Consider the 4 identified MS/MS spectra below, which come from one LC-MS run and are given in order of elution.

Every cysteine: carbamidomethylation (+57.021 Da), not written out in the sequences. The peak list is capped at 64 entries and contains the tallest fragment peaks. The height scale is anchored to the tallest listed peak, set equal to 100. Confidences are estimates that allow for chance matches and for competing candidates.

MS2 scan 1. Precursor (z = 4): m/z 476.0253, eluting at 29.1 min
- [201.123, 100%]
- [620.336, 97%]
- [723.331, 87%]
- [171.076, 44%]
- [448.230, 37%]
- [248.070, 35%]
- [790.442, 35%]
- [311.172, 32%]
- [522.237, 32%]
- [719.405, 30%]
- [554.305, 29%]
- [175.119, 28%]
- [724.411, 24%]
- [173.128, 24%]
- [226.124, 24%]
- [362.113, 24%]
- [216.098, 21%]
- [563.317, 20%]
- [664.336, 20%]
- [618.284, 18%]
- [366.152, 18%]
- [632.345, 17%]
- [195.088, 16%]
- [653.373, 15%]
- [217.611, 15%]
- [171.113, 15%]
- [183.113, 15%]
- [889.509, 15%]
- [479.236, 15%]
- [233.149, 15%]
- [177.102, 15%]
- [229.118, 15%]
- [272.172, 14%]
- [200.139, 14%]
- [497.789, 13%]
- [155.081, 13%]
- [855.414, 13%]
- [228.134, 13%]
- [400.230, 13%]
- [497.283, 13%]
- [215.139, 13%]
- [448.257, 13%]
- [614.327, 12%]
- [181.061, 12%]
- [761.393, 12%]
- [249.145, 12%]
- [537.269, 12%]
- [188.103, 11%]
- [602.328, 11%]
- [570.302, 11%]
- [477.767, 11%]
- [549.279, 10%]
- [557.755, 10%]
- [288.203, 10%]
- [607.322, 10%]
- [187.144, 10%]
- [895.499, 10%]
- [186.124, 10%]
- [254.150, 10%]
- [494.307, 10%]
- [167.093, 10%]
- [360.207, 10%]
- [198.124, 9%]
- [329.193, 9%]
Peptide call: SQGKVLQATVVAVGSGSKGK
Confidence: probable
Next best: n/a
Order not shown by the fragments: S1-Q2, G3-V10, S15-K20
Identified fragments: y7 at 620.336, y9 at 790.442, y8 at 719.405, b2 at 216.098, y6 at 563.317, y10 at 889.509, b10-H2O++ at 497.789, AVG internal at 228.134, b9-H2O++ at 448.257, a2 at 188.103, y7-H2O at 602.328, b9-H2O at 895.499, y2-H2O at 186.124, y8++ at 360.207

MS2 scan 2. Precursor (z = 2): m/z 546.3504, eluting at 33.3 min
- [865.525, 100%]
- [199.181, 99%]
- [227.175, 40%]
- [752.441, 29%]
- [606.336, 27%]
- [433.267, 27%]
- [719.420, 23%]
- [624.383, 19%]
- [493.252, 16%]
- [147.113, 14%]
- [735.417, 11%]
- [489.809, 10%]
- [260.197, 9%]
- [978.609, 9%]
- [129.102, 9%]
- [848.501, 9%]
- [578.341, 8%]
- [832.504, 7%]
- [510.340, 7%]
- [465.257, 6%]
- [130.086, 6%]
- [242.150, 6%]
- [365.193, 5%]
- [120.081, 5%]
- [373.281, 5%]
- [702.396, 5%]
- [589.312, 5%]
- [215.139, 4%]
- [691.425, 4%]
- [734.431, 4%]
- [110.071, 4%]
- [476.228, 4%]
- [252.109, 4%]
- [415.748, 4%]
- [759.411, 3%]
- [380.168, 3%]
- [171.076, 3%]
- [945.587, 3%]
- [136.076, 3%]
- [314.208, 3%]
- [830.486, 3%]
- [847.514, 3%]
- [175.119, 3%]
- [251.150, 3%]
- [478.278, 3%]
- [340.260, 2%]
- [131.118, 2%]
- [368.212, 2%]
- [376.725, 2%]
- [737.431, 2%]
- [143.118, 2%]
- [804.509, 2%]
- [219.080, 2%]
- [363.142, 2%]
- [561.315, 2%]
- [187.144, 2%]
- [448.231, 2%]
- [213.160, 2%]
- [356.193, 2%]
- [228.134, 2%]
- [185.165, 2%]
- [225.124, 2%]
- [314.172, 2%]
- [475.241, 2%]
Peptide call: LILQNHILK
Confidence: secure
Next best: n/a
Order not shown by the fragments: none
Identified fragments: y7 at 865.525, a2 at 199.181, b2 at 227.175, y6 at 752.441, y7++ at 433.267, b6 at 719.420, y5 at 624.383, LQNH internal at 493.252, y1 at 147.113, y6-NH3 at 735.417, y8++ at 489.809, y2 at 260.197, y8 at 978.609, y1-H2O at 129.102, y7-NH3 at 848.501, b7 at 832.504, y4 at 510.340, y1-NH3 at 130.086, LQ internal at 242.150, NHI internal at 365.193, y3 at 373.281, b6-NH3 at 702.396, a6 at 691.425, immonium H at 110.071, NH internal at 252.109, QNH internal at 380.168, b8 at 945.587, HI internal at 251.150, NHIL internal at 478.278, b3 at 340.260, y6-NH3++ at 368.212, y6++ at 376.725, a7 at 804.509, LQN internal at 356.193

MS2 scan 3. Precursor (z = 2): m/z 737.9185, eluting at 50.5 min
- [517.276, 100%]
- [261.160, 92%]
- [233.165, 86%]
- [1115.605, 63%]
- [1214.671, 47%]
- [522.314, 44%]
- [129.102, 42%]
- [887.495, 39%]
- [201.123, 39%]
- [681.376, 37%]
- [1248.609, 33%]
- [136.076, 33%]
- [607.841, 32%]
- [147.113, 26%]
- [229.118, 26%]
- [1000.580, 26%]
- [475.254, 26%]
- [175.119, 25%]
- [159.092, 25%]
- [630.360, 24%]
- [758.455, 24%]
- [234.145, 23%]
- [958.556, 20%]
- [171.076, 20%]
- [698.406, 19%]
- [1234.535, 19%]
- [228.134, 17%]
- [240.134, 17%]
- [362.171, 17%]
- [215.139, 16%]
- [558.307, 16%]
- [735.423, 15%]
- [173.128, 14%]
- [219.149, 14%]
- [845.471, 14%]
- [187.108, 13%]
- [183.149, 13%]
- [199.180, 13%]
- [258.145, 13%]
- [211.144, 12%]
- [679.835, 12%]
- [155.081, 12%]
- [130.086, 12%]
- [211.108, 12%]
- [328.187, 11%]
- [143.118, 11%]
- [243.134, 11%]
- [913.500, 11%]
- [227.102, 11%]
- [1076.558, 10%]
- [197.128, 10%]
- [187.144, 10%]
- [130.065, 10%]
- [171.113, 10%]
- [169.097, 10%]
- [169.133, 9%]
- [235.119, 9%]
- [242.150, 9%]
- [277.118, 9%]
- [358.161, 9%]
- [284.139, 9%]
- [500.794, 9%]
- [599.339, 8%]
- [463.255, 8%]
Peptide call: IFVDIEKLPWSK
Confidence: secure
Next best: n/a
Order not shown by the fragments: P9-W10
Identified fragments: y4 at 517.276, b2 at 261.160, a2 at 233.165, y9 at 1115.605, y10 at 1214.671, y1-H2O at 129.102, y7 at 887.495, DI-CO internal at 201.123, y11++ at 681.376, y10++ at 607.841, y1 at 147.113, DI internal at 229.118, y8 at 1000.580, b4 at 475.254, immonium W at 159.092, y5 at 630.360, y6 at 758.455, y2 at 234.145, b8 at 958.556, EK-H2O internal at 240.134, FVD internal at 362.171, IE-CO internal at 215.139, y9++ at 558.307, b7 at 845.471, LP-CO internal at 183.149, EK internal at 258.145, LP internal at 211.144, y1-NH3 at 130.086, VDI internal at 328.187, IE internal at 243.134, DIE internal at 358.161, PW internal at 284.139, y8++ at 500.794

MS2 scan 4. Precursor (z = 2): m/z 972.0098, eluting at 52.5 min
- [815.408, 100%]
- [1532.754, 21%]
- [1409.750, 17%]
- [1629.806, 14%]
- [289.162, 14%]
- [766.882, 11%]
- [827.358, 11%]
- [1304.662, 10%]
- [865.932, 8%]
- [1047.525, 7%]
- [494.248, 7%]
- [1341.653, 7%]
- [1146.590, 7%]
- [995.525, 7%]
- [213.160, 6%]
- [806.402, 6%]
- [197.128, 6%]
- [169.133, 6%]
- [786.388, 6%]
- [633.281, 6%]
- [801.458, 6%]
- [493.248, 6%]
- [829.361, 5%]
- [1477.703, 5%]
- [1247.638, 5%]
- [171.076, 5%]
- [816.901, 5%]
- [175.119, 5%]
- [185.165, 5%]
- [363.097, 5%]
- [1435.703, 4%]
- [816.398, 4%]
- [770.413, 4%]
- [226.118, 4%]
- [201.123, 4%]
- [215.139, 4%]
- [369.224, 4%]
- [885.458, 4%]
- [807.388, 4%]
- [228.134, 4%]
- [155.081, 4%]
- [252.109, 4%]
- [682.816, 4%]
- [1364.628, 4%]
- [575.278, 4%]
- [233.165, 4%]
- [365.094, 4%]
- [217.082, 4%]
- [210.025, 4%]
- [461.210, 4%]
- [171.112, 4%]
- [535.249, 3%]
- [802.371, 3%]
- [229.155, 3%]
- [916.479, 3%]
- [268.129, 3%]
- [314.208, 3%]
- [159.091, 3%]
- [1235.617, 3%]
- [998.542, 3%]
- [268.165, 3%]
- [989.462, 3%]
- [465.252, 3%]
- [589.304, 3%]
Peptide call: VLTPPMGTVMDVLKGDNR
Confidence: secure
Next best: n/a
Order not shown by the fragments: V1-L2, V12-L13
Identified fragments: y15++ at 815.408, y14 at 1532.754, y15 at 1629.806, y2 at 289.162, y14++ at 766.882, y12 at 1304.662, y16++ at 865.932, y9 at 1047.525, y10 at 1146.590, b2 at 213.160, y15-H2O++ at 806.402, LT-H2O internal at 197.128, y7 at 801.458, y11 at 1247.638, y1 at 175.119, a2 at 185.165, y13 at 1435.703, b15++ at 770.413, TV internal at 201.123, LT internal at 215.139, y4 at 461.210, y8 at 916.479, b3 at 314.208, y5 at 589.304

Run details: Sampled organism(s): Homo sapiens. Protease: trypsin. Instrument: Orbitrap Fusion Lumos, HCD.